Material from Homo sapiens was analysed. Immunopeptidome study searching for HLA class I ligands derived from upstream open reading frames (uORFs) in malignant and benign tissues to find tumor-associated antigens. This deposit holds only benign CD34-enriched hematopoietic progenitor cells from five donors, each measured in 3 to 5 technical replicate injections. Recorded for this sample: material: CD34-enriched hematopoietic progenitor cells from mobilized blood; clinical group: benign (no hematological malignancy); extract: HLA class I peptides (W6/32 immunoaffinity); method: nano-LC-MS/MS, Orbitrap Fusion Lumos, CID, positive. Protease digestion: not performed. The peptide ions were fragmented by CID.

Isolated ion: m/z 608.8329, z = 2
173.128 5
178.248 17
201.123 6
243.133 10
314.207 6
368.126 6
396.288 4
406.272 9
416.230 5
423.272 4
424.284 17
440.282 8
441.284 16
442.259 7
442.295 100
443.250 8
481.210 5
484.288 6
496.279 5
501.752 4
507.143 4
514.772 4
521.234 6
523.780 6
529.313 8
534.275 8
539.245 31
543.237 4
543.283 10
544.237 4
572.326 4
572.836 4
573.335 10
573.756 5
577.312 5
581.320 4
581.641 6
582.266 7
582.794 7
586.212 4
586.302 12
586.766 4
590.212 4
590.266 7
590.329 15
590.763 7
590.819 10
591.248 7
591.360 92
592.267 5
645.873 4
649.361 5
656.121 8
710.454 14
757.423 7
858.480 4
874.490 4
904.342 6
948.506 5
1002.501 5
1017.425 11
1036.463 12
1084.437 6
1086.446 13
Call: GLTSTDLLFHL
How sure: highly likely
Formula: C56H89N13O17
Calculated monoisotopic mass: 1215.6499 Da
Mass error: +1.1 ppm
Share of listed intensity explained: 9%
Backbone bonds with an ion: 7 of 10
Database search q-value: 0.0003
Species: Homo sapiens
Observed mass: 1215.651 Da
Order not shown by the fragments: G1-L2, T3-S4, D6-L7
Annotated peaks: [(416.230, "y_3"), (514.772, "y_9-H2O^2"), (523.780, "y_9^2"), (529.313, "y_4"), (534.275, "b_10-H2O^2"), (543.283, "b_10^2"), (757.423, "y_6"), (858.480, "y_7"), (948.506, "b_9")]